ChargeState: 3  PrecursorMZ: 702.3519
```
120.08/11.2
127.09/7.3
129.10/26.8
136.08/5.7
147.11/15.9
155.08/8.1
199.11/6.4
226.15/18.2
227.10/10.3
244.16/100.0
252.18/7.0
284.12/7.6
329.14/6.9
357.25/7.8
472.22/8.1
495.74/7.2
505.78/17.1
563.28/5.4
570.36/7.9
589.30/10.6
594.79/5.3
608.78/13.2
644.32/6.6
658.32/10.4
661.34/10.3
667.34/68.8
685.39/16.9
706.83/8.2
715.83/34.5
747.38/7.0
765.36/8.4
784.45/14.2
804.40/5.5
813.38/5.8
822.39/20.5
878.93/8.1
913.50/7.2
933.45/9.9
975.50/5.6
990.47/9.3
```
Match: [Carbamyl]-FSMPGFKAEGPEVDVNLPK (very likely, 90%)
Mods: carbamylation on the N-terminus; Elemental formula: C95H145N23O29S; Error: +1.9 ppm; Share of listed intensity explained: 45%; Cleavages seen: 8 of 18; Protein: Neuroblast differentiation-associated protein AHNAK (AHNAK, Q09666); Taxon: Homo sapiens; Observed mass: 2104.034 Da; Residues the ladder does not order: F1-G10, V15-N16
Peaks accounted for: 244.16 y2, 129.10 y1-H2O, 226.15 y2-H2O, 505.78 y9²⁺, 685.39 y6, 147.11 y1, 784.45 y7, 120.08 immonium F, 570.36 y5, 357.25 y3, 284.12 int(EGP), 913.50 y8, 329.14 int(DVN)

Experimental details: The analysed material came from Homo sapiens. How were the ions fragmented? By HCD.